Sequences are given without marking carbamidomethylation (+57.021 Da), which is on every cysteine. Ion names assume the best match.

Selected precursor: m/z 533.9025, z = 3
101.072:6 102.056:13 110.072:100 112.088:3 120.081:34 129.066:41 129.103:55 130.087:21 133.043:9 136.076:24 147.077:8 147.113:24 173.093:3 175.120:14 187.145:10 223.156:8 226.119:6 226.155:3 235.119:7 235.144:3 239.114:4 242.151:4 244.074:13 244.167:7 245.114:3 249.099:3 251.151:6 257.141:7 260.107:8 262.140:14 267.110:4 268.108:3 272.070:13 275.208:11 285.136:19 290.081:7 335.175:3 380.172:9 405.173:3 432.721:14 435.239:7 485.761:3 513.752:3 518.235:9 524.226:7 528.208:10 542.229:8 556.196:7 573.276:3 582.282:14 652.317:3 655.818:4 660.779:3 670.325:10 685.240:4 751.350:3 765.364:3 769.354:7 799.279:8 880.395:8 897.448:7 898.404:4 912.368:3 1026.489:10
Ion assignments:
ion	m/z
y1 +K	147.113
y2 +D	262.140
y5 +HRD	670.325
y7 +NL	897.448
y8 +E	1026.489
y8^2+	513.752
y9^2+ +H	582.282
y10^2+ +F	655.818
b2 +EC	290.081
y1-18	129.103
y1-17	130.087
y2-17	245.114
y5-18	652.317
y9-18^2+	573.276
b2-18	272.070
b4-18	556.196
b5-18	685.240
b6-18	799.279
b7-18	912.368
b10-18^2+	660.779
a1	102.056
LH-28 internal	223.156
HE-28 internal	239.114
HE-18 internal	249.099
LH internal	251.151
FH-28 internal	257.141
HE internal	267.110
FH internal	285.136
H immonium	110.072
R-17 immonium	112.088
F immonium	120.081
C(cam) immonium	133.043
Proposed peptide: ECFHENLHRDDK (0.99)
Mods: only the fixed ones
Error: -2.4 ppm
Explained intensity: 61%
Bond coverage: 7 of 11
Neutral mass: 1598.686 Da
Order taken from the database: E1-C2, N6-L7, H8-D10

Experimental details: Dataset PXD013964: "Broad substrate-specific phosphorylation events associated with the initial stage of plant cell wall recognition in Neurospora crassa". Organism of origin: Neurospora crassa. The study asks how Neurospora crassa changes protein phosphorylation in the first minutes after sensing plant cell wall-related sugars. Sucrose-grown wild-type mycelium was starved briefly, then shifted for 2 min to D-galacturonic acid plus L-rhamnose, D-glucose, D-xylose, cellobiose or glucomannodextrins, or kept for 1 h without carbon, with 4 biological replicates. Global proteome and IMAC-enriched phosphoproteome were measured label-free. Experimental condition: strain: FGSC 2489; genotype: wild type; medium: Vogel's salts, pre-grown on 2% sucrose; treatment: D-xylose; dose: 2 mM; time: 2 minute. Digestion: trypsin. Source instrument: Q Exactive.